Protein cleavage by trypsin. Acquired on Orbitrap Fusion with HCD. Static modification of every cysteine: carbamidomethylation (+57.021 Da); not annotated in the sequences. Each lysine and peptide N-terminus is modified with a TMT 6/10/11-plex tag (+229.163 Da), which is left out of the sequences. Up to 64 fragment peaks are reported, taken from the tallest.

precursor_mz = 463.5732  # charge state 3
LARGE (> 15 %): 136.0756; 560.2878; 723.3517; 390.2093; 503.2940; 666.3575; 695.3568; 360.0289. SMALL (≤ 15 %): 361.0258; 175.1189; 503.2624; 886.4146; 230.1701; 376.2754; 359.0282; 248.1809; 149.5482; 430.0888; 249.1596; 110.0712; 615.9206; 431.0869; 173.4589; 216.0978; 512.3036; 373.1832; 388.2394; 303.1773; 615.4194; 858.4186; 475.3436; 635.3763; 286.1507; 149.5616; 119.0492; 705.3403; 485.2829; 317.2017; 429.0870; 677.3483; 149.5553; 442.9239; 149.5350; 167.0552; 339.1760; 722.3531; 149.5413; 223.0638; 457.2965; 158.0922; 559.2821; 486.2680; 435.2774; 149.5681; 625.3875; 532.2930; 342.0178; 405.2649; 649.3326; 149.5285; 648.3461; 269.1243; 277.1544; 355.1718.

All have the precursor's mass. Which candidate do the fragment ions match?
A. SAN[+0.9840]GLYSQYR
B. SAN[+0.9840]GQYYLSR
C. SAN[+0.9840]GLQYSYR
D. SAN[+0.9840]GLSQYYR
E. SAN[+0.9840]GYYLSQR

SAN[+0.9840]GYYLSQR, listed as E.

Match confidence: 0.99
Fragment annotation: immonium Y = 136.08, y1-NH3 = 158.09, y1 = 175.12, internal-SQ = 216.10, cleaved tag = 230.17, internal-YL-CO = 249.16, internal-YL = 277.15, y2-NH3 = 286.15, y2 = 303.18, b1 = 317.20, y3-NH3 = 373.18, b2 = 388.24, y3 = 390.21, y4-H2O = 485.28, y4-NH3 = 486.27, b3 = 503.26, y4 = 503.29, a4 = 532.29, b4 = 560.29, y5-H2O = 648.35, y5-NH3 = 649.33, y5 = 666.36, a5 = 695.36, b5-H2O = 705.34, b5 = 723.35, a6 = 858.42, b6 = 886.41